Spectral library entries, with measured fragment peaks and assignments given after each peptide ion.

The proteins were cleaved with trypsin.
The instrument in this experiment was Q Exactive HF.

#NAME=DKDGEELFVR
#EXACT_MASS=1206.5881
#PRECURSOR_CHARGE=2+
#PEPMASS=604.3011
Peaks
[157.13,5]
[159.07,3] int(GE-CO)
[175.12,33] y(1)
[183.15,4]
[184.11,6]
[187.07,3] int(GE)
[198.12,4]
[199.11,4]
[200.14,4]
[201.12,4]
[209.09,27]
[215.14,15] int(EL-CO)
[226.12,40] b(2)-H2O
[227.10,6] b(2)-NH3
[243.13,7] int(EL)
[244.13,14] b(2)
[272.12,5]
[274.19,3] y(2)
[314.17,3]
[318.15,4]
[323.14,3]
[341.15,6] b(3)-H2O
[359.16,17] b(3)
[387.15,4]
[404.23,5] y(3)-NH3
[421.26,17] y(3)
[431.14,4] int(DGEE)
[534.34,18] y(4)
[547.29,7]
[551.77,5]
[619.27,16]
[645.36,5]
[663.38,26] y(5)
[747.32,11]
[792.42,6] y(6)
[849.44,72] y(7)
[894.39,11]
[964.47,100] y(8)
Certainty: 0.99

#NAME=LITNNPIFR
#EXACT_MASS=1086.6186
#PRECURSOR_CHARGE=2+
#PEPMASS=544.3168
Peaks
[173.13,5]
[175.12,20] y(1)
[183.08,5]
[183.15,5]
[199.18,62] a(2)
[200.10,7]
[204.13,5]
[216.10,5] int(TN)
[227.17,10] b(2)
[306.66,11]
[322.19,9] y(2)
[330.14,10] int(TNN)
[532.32,32] y(4)
[646.37,12] y(5)
[760.41,23] y(6)
[861.45,100] y(7)
[888.50,7]
Certainty: 0.99

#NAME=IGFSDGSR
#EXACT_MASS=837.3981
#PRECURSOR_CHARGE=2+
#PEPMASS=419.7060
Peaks
[158.09,6] y(1)-NH3
[162.09,13]
[171.11,25] b(2)
[173.13,38]
[175.12,38] y(1)
[177.10,7] int(GF-CO)
[183.11,7]
[201.12,43]
[205.10,6] int(GF)
[215.14,10]
[218.15,7]
[229.12,11]
[249.10,9]
[259.14,7]
[319.17,82] y(3)
[434.20,35] y(4)
[459.24,10]
[521.23,65] y(5)
[609.33,44]
[668.30,14] y(6)
[725.32,100] y(7)
[738.38,29]
Certainty: 0.99